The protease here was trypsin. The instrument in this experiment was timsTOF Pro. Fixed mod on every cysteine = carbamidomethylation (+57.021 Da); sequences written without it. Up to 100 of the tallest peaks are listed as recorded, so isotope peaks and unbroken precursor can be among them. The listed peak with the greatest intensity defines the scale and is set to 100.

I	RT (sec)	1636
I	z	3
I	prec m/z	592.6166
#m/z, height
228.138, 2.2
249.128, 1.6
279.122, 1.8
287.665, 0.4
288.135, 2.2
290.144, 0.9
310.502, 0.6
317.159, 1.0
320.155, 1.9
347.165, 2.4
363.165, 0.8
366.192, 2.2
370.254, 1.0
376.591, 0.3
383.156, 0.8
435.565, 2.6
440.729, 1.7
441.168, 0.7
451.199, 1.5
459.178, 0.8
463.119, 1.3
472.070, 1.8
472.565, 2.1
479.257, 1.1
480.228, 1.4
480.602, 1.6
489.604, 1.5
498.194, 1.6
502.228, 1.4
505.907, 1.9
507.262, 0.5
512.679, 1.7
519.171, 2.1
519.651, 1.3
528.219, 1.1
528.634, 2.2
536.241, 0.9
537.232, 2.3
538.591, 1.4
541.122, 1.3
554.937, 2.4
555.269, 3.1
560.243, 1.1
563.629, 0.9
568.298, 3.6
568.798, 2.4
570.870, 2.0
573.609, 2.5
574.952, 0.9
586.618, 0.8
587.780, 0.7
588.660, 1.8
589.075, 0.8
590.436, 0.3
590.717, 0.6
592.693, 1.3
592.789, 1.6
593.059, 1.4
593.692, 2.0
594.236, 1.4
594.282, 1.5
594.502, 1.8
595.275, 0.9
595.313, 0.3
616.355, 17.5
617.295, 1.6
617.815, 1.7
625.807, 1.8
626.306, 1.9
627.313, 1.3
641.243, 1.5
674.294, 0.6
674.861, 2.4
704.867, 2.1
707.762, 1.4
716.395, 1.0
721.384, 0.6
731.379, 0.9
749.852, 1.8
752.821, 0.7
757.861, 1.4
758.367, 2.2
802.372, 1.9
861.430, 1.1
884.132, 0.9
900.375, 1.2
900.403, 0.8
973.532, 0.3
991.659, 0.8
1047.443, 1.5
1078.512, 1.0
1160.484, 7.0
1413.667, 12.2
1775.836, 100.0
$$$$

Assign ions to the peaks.
290.14 (y2 +DR); 347.17 (y3 +G); 616.36 (y5 +IR); 731.38 (y6 +D); 366.19 (y6++); 568.30 (y9++ +KEF); 625.81 (y10++ +D); 1413.67 (y11 +Y); 757.86 (y12++ +T); 573.61 (y14+++ +GF); 363.17 (b4); 1160.48 (b10); 617.30 (y10-NH3++); 1775.84 (prec); 568.80 (y9++ isotope); 626.31 (y10++ isotope); 758.37 (y12++ isotope)

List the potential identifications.
- GGFTYDKEFDIRGDR [0.99]